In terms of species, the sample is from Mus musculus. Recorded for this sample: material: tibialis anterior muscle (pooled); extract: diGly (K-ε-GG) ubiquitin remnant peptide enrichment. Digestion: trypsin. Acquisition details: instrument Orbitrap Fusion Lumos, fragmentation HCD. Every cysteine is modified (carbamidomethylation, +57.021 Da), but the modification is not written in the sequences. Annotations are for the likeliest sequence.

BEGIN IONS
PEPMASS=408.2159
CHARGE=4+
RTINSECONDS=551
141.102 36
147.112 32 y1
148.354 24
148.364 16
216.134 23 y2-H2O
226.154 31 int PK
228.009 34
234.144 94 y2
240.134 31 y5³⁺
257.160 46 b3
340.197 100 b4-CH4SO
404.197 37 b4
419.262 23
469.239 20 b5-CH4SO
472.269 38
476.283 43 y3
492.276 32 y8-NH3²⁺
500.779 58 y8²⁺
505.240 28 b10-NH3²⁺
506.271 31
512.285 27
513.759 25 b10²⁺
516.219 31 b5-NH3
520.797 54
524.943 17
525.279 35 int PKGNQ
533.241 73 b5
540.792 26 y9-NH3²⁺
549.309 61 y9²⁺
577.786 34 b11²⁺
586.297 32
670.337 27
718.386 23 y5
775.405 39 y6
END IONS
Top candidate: KGAM(ox)EPPKGNQK(gg)SK
Assignment confidence: secure
Chemical formula: C67H116N22O23S; Explained intensity: 72%; Source protein: Myomesin-1 (Myom1, Q62234); Position in protein: 1654-1667; Protein's organism: Mus musculus; Observed mass: 1628.834 Da